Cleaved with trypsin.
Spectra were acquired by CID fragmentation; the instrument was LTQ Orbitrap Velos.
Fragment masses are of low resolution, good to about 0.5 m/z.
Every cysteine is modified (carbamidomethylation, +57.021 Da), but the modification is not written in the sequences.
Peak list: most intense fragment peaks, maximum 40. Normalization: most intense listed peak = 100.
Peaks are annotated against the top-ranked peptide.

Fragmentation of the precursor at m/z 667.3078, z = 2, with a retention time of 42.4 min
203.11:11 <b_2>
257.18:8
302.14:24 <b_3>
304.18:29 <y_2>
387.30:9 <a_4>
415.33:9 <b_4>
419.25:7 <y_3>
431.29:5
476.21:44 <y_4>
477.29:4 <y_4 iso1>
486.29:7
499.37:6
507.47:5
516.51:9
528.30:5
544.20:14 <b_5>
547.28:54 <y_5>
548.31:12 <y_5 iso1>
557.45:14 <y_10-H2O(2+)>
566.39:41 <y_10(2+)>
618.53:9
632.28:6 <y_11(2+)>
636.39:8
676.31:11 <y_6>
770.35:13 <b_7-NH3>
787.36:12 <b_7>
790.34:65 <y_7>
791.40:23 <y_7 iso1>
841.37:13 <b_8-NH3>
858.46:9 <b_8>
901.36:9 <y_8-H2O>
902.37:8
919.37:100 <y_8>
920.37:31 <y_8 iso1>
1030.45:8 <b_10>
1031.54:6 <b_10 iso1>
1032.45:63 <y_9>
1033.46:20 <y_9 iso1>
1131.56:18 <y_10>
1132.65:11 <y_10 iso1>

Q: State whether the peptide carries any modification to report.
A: The answer is no.

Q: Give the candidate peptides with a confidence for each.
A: AMVIENEAGDER, 99%

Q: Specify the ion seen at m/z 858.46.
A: The ion b_8 gives the peak at m/z 858.46; it corresponds to the first 8 residues (AMVIENEA), charge 1+.